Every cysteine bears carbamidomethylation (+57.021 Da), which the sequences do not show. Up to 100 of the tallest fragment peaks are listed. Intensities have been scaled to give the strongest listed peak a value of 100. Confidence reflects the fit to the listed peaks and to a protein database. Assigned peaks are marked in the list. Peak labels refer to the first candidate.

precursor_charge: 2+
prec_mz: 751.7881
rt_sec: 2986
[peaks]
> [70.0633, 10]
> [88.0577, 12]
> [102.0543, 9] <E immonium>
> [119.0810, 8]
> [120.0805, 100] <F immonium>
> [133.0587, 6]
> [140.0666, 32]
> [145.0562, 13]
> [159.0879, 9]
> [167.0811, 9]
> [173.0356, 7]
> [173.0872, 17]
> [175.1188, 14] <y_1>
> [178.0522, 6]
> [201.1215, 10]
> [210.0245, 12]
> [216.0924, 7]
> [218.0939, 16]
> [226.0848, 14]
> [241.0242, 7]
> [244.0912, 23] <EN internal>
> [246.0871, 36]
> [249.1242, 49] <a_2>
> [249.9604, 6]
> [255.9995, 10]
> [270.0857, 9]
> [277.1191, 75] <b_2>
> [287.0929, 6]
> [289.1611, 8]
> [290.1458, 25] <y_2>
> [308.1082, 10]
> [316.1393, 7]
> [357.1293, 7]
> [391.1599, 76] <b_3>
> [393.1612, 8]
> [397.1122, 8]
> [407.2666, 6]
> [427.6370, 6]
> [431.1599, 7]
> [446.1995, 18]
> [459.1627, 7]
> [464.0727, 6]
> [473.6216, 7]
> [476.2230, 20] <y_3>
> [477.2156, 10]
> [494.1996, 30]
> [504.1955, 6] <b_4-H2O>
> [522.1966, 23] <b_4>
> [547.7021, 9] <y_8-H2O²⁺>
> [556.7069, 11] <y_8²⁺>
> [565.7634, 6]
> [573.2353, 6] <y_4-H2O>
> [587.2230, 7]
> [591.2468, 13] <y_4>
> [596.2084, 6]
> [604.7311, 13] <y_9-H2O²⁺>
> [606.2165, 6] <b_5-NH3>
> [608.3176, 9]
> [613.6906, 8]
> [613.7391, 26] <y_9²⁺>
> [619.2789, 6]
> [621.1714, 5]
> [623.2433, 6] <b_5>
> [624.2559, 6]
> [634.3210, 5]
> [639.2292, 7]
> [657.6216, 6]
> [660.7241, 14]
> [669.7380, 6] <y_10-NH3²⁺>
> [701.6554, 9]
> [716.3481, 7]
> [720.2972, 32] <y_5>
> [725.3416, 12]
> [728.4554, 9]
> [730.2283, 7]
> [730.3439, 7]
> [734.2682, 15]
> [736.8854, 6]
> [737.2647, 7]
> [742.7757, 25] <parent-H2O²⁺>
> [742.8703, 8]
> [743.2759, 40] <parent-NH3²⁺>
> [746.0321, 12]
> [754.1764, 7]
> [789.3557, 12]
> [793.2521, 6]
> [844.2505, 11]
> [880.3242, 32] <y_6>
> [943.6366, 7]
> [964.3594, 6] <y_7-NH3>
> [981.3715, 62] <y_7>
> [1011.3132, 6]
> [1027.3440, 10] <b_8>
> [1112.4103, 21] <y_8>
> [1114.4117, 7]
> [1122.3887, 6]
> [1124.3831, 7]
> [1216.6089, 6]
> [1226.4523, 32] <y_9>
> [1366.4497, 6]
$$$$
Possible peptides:
1. FENMTCEDWDR: 0.99
Modified residues: only the fixed ones
Formula: C62H87N17O23S2
Monoisotopic mass: 1501.5602 Da
Share of listed intensity explained: 54%
Cleavages seen: 9 of 10

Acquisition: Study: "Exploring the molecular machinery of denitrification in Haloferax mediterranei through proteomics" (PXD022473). In terms of species, the sample is from Haloferax mediterranei ATCC 33500. The sample: strain: R-4 (ATCC 33500); material: membrane fraction (detergent micelles); genotype: wild type; treatment: anaerobic with 50 mM nitrate (denitrifying); time: 6 days anaerobic incubation; medium: 20% salt water with 0.5% yeast extract; extract: Triton X-100 solubilised membrane proteins; method: reversed-phase peptide LC, positive ESI QTOF, Auto MS/MS. The protease here was trypsin. Method used for fragmentation: CID.